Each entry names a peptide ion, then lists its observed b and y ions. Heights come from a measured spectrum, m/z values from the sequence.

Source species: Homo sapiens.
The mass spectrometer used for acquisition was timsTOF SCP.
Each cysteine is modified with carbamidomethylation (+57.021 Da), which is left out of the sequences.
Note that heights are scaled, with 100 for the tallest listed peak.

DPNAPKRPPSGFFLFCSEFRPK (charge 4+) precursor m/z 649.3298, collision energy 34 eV
327.130 ... 29 (b3); 547.335 ... 42 (y4); 559.291 ... 100 (b11++); 592.300 ... 37 (y9++); 632.825 ... 62 (b12++);
706.359 ... 61 (b13++); 762.902 ... 64 (b14++); 763.410 ... 67 (y6); 923.440 ... 58 (y7)

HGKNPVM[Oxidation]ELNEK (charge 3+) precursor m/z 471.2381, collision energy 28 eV
267.643 ... 70 (b5++); 276.155 ... 50 (y2); 323.183 ... 37 (b3); 390.184 ... 41 (y6++); 390.198 ... 48 (y3);
390.695 ... 12 (b7++); 437.226 ... 55 (b4); 455.216 ... 41 (b8++); 488.244 ... 52 (y8++); 503.282 ... 18 (y4);
511.758 ... 37 (b9++); 534.278 ... 33 (b5); 545.266 ... 49 (y9++); 568.779 ... 57 (b10++); 632.325 ... 38 (y5);
633.347 ... 21 (b6); 637.824 ... 30 (y11++); 779.360 ... 100 (y6); 780.382 ... 44 (b7); 878.429 ... 4 (y7);
909.425 ... 25 (b8); 975.482 ... 28 (y8)

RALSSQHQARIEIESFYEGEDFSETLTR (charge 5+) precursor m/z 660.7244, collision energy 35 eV
228.146 ... 46 (b2); 276.167 ... 42 (y2); 389.251 ... 44 (y3); 390.709 ... 16 (b7++); 427.224 ... 68 (y7++);
454.738 ... 41 (b8++); 490.298 ... 92 (y4); 515.294 ... 32 (b5); 568.308 ... 34 (b10++); 619.341 ... 100 (y5);
643.352 ... 27 (b6); 689.371 ... 85 (b12++); 706.373 ... 96 (y6); 745.913 ... 83 (b13++); 810.434 ... 34 (b14++);
853.441 ... 54 (y7); 853.950 ... 63 (b15++); 927.484 ... 66 (b16++); 968.468 ... 30 (y8); 1009.016 ... 53 (b17++);
1073.537 ... 36 (b18++); 1097.511 ... 16 (y9); 1102.048 ... 14 (b19++); 1154.532 ... 38 (y10)

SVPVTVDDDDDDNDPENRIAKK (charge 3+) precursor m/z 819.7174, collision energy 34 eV
284.160 ... 62 (b3); 383.229 ... 41 (b4); 478.288 ... 70 (y8++); 484.277 ... 40 (b5); 592.823 ... 100 (y10++);
937.904 ... 63 (y16++); 987.438 ... 30 (y17++); 1037.962 ... 61 (y18++); 1087.496 ... 47 (y19++); 1136.022 ... 38 (y20++)

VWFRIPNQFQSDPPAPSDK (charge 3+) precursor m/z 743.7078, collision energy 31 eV
286.155 ... 11 (b2); 349.172 ... 30 (y3); 356.187 ... 43 (y7++); 400.234 ... 27 (b6++); 433.223 ... 43 (b3);
446.225 ... 41 (y4); 517.262 ... 21 (y5); 521.246 ... 47 (y10++); 521.285 ... 41 (b8++); 589.325 ... 32 (b4);
594.780 ... 37 (y11++); 594.819 ... 100 (b9++); 614.314 ... 33 (y6); 658.849 ... 39 (b10++); 702.365 ... 39 (b11++);
702.409 ... 43 (b5); 711.367 ... 64 (y7); 759.878 ... 28 (b12++); 764.357 ... 37 (y14++); 808.404 ... 40 (b13++);
826.394 ... 17 (y8); 892.449 ... 20 (b15++); 913.426 ... 28 (y9); 913.504 ... 32 (b7); 972.484 ... 48 (y17++);
984.492 ... 45 (b17++); 1041.485 ... 23 (y10); 1041.563 ... 16 (b8)

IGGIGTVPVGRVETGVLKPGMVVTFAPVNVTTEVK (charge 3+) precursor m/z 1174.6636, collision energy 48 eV
246.181 ... 78 (y2); 398.240 ... 92 (b5); 476.271 ... 60 (y4); 499.287 ... 49 (b6); 577.319 ... 69 (y5);
598.356 ... 100 (b7); 697.394 ... 66 (b15++); 746.928 ... 62 (b16++); 790.430 ... 37 (y7); 794.477 ... 32 (b9);
803.470 ... 45 (b17++); 867.517 ... 59 (b18++); 889.499 ... 46 (y8); 894.982 ... 35 (y17++); 916.044 ... 68 (b19++);
944.554 ... 24 (b20++); 959.029 ... 43 (y18++); 986.552 ... 53 (y9); 1010.075 ... 37 (b21++); 1015.571 ... 36 (y19++);
1057.589 ... 34 (y10); 1059.609 ... 27 (b22++); 1093.616 ... 58 (y21++); 1109.143 ... 69 (b23++); 1144.140 ... 51 (y22++);
1159.667 ... 48 (b24++); 1204.657 ... 65 (y11); 1233.201 ... 25 (b25++); 1235.711 ... 49 (b13); 1268.720 ... 44 (b26++);
1305.705 ... 48 (y12); 1366.780 ... 48 (b28++); 1404.773 ... 15 (y13); 1423.802 ... 45 (b29++); 1462.818 ... 72 (y28++);
1523.860 ... 5 (b31++); 1605.932 ... 58 (b17)

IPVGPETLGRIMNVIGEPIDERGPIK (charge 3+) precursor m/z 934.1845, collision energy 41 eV
512.793 ... 45 (y9++); 570.372 ... 53 (y5); 593.329 ... 66 (b6); 699.415 ... 60 (y6); 739.413 ... 59 (b14++);
795.955 ... 44 (b15++); 888.987 ... 100 (b17++); 937.514 ... 15 (b18++); 1024.579 ... 55 (y9); 1104.612 ... 49 (y20++);
1246.171 ... 65 (y23++); 1295.705 ... 36 (y24++)